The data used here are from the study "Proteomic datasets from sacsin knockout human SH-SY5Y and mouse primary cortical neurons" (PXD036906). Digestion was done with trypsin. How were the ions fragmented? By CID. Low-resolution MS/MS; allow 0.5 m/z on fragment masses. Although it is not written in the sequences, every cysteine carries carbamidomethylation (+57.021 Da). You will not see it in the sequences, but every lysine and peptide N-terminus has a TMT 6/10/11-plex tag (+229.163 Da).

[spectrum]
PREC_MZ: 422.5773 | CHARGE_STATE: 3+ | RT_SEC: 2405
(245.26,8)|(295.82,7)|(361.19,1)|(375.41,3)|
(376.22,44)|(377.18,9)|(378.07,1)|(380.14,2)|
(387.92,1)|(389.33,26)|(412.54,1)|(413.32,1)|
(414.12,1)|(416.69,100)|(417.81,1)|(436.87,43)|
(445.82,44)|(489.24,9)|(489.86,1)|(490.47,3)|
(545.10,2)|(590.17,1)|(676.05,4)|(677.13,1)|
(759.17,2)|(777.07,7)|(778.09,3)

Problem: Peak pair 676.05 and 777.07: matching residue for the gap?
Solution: The residue mass of threonine (T) is 101.05, which matches the gap of 101.02.

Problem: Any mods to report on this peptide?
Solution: No, none to report.

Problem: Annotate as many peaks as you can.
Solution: y1 376.22 | y2 489.24 | y2^2 245.26 | y3^2 295.82 | b4 676.05 | b5 777.07 | b5^2 389.33 | b6^2 445.82 | b6-H2O^2 436.87 | prec-H2O^3 416.69 | y1 M+1 377.18 | b4 M+1 677.13 | b5 M+1 778.09

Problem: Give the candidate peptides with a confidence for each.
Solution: EGEMTLK
Assignment confidence: 0.98